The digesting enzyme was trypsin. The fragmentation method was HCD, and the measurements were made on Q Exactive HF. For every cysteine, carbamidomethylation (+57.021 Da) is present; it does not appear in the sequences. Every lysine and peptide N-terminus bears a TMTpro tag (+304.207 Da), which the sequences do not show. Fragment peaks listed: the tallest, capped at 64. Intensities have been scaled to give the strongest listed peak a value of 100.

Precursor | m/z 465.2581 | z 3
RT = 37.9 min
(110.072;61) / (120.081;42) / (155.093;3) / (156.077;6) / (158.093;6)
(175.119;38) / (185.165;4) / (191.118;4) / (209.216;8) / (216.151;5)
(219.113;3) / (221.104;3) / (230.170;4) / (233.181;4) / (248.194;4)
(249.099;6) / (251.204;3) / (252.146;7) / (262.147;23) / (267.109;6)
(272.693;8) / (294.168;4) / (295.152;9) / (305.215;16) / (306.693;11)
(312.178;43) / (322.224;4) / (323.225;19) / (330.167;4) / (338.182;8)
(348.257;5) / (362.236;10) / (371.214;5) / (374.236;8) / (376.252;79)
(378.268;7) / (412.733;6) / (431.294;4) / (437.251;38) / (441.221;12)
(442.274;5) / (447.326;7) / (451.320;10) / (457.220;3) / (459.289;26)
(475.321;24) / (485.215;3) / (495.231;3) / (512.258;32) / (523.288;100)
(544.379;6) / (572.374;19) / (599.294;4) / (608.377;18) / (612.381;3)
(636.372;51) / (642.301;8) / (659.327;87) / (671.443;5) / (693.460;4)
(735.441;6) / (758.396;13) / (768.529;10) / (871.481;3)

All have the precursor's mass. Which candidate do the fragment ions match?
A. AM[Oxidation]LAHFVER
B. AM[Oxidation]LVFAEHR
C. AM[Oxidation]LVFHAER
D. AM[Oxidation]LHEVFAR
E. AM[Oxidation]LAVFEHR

The answer is B, AM[Oxidation]LVFAEHR. How many b and y ions does each candidate match? 6 for A, 12 for B, 10 for C, 6 for D and 8 for E.

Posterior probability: 0.99
Peaks accounted for: 175.119 [y1], 312.178 [y2], 441.221 [y3], 512.258 [y4], 659.327 [y5], 330.167 [y5^2], 758.396 [y6], 871.481 [y7], 376.252 [b1], 523.288 [b2], 636.372 [b3], 735.441 [b4], 158.093 [y1-17], 294.168 [y2-18], 295.152 [y2-17], 495.231 [y4-17], 642.301 [y5-17], 459.289 [b2-64], 572.374 [b3-64], 671.443 [b4-64], 348.257 [a1], 608.377 [a3], 191.118 [FA-28 internal], 219.113 [FA internal], 249.099 [EH-18 internal], 267.109 [EH internal], 485.215 [FAEH internal], 110.072 [H immonium], 120.081 [F immonium], 305.215 [tag ion]